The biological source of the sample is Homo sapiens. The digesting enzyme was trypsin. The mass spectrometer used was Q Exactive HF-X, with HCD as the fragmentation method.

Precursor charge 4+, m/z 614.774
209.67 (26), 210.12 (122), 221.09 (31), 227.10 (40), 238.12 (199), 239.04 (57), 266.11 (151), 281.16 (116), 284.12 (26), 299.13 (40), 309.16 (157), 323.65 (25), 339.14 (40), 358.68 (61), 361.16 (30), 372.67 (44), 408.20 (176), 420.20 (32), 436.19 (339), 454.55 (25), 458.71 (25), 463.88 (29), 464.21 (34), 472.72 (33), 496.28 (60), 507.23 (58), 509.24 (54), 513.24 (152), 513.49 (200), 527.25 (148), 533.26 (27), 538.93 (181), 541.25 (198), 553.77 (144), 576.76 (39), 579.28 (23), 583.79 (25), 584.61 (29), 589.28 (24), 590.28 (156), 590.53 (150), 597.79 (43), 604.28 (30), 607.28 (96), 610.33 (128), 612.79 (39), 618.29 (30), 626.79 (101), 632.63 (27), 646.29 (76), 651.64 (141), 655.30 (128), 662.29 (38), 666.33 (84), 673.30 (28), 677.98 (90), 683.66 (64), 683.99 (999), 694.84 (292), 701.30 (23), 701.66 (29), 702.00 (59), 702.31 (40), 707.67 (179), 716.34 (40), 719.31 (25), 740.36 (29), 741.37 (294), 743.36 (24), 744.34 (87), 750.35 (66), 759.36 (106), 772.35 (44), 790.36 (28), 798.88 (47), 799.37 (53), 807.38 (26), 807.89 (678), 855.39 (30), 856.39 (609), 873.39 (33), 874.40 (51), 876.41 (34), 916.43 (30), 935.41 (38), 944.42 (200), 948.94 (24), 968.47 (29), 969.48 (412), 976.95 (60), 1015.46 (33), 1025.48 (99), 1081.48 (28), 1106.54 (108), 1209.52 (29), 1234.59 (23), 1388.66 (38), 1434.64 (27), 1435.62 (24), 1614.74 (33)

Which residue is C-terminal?
Arginine (R).

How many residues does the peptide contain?
Length: 24 residues.

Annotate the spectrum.
  683.99 y20+++
  807.89 y15++
  856.39 y7
  969.48 y8
  436.19 internal-PGSGH
  741.37 y6
  694.84 y13++
  238.12 b3-H3PO4
  538.93 y15+++
  707.67 y21+++
  309.16 b4-H3PO4
  590.28 parent-H3PO4++++
  266.11 internal-PEG-H2O
  590.53 parent-H3PO4++++ 13C
  553.77 y9++
  651.64 y19+++
  610.33 y5
  1106.54 y9
  759.36 y14++
  626.79 b15-H3PO4++
  1025.48 y20++
  607.28 b8-H3PO4
  744.34 b9-H3PO4
  666.33 y12++
  750.35 y14-H2O++
  976.95 y19++
  496.28 y4
  239.04 b2
  509.24 internal-PEGPGA
  799.37 y15-NH3++
  798.88 y15-H2O++
  372.67 b9-H3PO4++
  299.13 internal-PGSG
  339.14 internal-GSGH
  227.10 internal-PE
  1388.66 y13
  876.41 y16++
  584.61 y16+++
  632.63 y18+++
  284.12 internal-PEG
  1234.59 y11

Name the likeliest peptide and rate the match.
AS(ph)PAPGSGHPEGPGAHLDMNSLDR(+6)
Estimated confidence: almost certain, 99%

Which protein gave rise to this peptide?
Mitochondrial import receptor subunit TOM70 (TOMM70, O94826), residues 90 to 113.

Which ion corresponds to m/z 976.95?
The peak at m/z 976.95 comes from y19++, that is, the last 19 residues (GSGHPEGPGAHLDMNSLDR), charge 2+.